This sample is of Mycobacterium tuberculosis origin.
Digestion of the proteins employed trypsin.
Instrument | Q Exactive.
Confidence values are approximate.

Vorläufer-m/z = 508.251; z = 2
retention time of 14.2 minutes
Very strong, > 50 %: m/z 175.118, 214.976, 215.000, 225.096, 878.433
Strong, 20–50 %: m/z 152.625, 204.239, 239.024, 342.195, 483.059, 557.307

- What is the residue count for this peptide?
  9 residues long.

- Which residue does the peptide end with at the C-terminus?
  It is arginine (R).

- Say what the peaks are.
  y1 at 175.118; b2 at 225.096; y5 at 557.307; y8 at 878.433

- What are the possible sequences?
  HSAYPVADR
Reliability: almost certain, 99%

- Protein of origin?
  Putative zinc metalloprotease Rip3 (rip3, P9WHR1), residues 277 to 285.

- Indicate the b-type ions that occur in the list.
  b2.

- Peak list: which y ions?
  y1, y5 and y8.

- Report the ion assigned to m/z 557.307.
  Peak m/z 557.307 -> y5: the last 5 residues (PVADR), charge 1+.